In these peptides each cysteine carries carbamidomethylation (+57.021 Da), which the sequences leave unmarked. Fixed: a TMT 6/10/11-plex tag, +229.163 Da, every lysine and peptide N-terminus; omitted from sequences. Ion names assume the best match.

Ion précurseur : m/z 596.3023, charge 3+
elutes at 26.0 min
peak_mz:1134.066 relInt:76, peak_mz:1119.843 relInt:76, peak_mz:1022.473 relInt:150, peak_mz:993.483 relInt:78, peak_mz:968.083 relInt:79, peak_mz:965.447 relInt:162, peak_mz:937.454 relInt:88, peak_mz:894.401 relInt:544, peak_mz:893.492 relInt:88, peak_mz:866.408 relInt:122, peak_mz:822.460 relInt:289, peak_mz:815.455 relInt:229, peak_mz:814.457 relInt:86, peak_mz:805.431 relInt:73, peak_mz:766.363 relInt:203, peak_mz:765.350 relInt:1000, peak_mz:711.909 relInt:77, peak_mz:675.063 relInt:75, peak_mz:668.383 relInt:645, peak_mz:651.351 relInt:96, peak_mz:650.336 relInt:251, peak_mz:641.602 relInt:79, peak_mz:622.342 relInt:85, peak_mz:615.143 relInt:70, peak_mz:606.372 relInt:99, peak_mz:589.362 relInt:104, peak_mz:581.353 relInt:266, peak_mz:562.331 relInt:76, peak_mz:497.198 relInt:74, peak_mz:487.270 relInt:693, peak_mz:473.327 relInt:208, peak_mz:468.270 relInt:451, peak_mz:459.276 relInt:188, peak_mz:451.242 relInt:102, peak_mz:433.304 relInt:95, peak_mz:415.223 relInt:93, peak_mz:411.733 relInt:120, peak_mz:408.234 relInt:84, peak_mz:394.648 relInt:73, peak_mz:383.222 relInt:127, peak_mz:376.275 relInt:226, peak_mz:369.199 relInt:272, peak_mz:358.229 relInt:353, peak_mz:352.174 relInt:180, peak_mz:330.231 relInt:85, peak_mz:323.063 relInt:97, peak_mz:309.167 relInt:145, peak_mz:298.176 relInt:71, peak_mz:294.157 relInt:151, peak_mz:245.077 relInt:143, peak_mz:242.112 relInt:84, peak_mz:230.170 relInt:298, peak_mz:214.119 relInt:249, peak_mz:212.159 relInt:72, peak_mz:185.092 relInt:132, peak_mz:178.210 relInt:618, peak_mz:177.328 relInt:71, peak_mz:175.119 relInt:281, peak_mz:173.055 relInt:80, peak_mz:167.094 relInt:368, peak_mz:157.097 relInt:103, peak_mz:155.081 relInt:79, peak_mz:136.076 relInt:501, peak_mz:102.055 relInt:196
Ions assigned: 102.055: imm(E), 136.076: imm(Y), 230.170: whole tag, 330.231: a1, 358.229: b1, 376.275: y1, 459.276: a2, 487.270: b2, 622.342: a3, 650.336: b3, 765.350: b4, 866.408: a5, 893.492: y6, 894.401: b5
First choice: QEYDEM(+15.99)VAEAK
Match probability: 98%
Modified residues: oxidation on M6; Theoretical neutral mass: 1785.8861 Da; Error: -0.6 ppm; Explained intensity: 37%; Backbone bonds with an ion: 6 of 10; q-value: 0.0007; Organism: Mus musculus; Measured neutral mass: 1785.885 Da; Stretches of unproven order: M6-A10

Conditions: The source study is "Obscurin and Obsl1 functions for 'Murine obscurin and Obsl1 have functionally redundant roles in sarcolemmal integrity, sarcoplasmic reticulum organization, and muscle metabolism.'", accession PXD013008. The sample was sourced from Mus musculus. Experimental condition: run type: fraction series; material: tibialis anterior muscle. Digested with trypsin. Fragmentation by HCD; spectra measured on LTQ Orbitrap Elite.